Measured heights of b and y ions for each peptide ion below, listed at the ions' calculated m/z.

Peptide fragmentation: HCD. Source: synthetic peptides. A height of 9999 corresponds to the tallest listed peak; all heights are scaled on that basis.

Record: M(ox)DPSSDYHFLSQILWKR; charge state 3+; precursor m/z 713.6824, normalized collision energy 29
175.119 : 800 y1
263.070 : 2700 b2
303.214 : 300 y2
360.122 : 200 b3
475.171 : 100 b8(2+)
489.293 : 500 y3
595.856 : 200 y9(2+)
602.377 : 500 y4
664.385 : 500 y10(2+)
715.461 : 400 y5
745.917 : 1100 y11(2+)
769.335 : 100 b13(2+)
803.430 : 300 y12(2+)
843.520 : 200 y6
846.946 : 800 y13(2+)
890.462 : 1500 y14(2+)
930.552 : 1200 y7
938.989 : 9999 y15(2+)
996.502 : 800 y16(2+)
1043.636 : 900 y8
1190.704 : 800 y9
1327.763 : 300 y10

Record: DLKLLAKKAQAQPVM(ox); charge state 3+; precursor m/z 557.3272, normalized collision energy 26
166.053 : 8500 y1
229.118 : 100 b2
265.122 : 500 y2
357.213 : 300 b3
362.174 : 2600 y3
455.808 : 100 b8(2+)
470.297 : 700 b4
491.326 : 100 b9(2+)
555.356 : 300 b10(2+)
583.381 : 500 b5
590.874 : 500 b11(2+)
654.419 : 300 b6
654.904 : 5497 b12(2+)
657.384 : 300 y12(2+)
703.430 : 900 b13(2+)
721.432 : 400 y13(2+)
752.964 : 9999 b14(2+)
782.513 : 100 b7

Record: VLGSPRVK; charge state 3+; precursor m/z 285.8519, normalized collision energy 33
147.113 : 2500 y1
246.181 : 1100 y2
250.171 : 3899 y4(2+)
293.687 : 1500 y5(2+)
402.282 : 1000 y3
499.335 : 8998 y4
586.367 : 1999 y5
643.389 : 9999 y6

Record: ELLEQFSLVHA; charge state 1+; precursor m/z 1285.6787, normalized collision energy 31
227.114 : 9999 y2
243.134 : 2700 b2
326.182 : 2900 y3
356.218 : 1600 b3
439.266 : 1500 y4
485.261 : 1200 b4
526.298 : 3300 y5
613.319 : 1800 b5
673.367 : 1999 y6
760.388 : 2500 b6
801.425 : 1300 y7
847.420 : 3100 b7
930.468 : 1200 y8
960.504 : 1200 b8
1059.572 : 2199 b9
1196.631 : 2800 b10

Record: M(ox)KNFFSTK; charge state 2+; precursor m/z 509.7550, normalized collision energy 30
147.113 : 3601 y1
248.160 : 2600 y2
276.138 : 1999 b2
335.193 : 3601 y3
390.181 : 900 b3
436.237 : 1200 y7(2+)
482.261 : 2500 y4
537.249 : 700 b4
629.329 : 3401 y5
684.317 : 500 b5
743.372 : 9999 y6
771.349 : 500 b6
871.467 : 1700 y7

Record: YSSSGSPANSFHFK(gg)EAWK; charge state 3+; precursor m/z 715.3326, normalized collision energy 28
147.113 : 1100 y1
251.103 : 2600 b2
333.192 : 900 y2
338.135 : 200 b3
404.229 : 700 y3
533.272 : 400 y4
647.322 : 300 y9(2+)
704.344 : 700 y10(2+)
739.862 : 800 y11(2+)
775.410 : 700 y5
788.389 : 9999 y12(2+)
831.905 : 2800 y13(2+)
860.416 : 3601 y14(2+)
903.932 : 3899 y15(2+)
922.478 : 1200 y6
947.448 : 7997 y16(2+)
990.964 : 4399 y17(2+)
1059.537 : 1100 y7
1206.605 : 500 y8
1293.637 : 500 y9
1407.680 : 400 y10
1575.770 : 400 y12

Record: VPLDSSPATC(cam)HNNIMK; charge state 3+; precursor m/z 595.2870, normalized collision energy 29
147.113 : 2157 y1
197.128 : 2550 b2
278.153 : 1766 y2
310.213 : 196 b3
378.695 : 588 y6(2+)
425.239 : 196 b4
458.710 : 392 y7(2+)
509.234 : 785 y8(2+)
593.279 : 5689 y10(2+)
619.323 : 981 y5
636.795 : 1570 y11(2+)
680.311 : 2550 y12(2+)
697.312 : 981 b13(2+)
737.824 : 9999 y13(2+)
753.854 : 785 b14(2+)
756.382 : 1373 y6
794.366 : 5689 y14(2+)
842.893 : 2550 y15(2+)
916.413 : 1177 y7
1017.460 : 1177 y8
1088.498 : 196 y9
1185.550 : 1766 y10

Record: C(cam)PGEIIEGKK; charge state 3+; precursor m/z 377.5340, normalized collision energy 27
147.113 : 5898 y1
166.618 : 700 y3(2+)
231.140 : 400 y4(2+)
258.091 : 600 b2
275.208 : 800 y2
287.682 : 1400 y5(2+)
315.112 : 1200 b3
332.229 : 4399 y3
437.256 : 1600 y8(2+)
444.155 : 7997 b4
461.272 : 9999 y4
485.782 : 3701 y9(2+)
557.239 : 8197 b5
574.356 : 3401 y5
670.323 : 700 b6
687.440 : 1000 y6
816.483 : 300 y7
873.504 : 1000 y8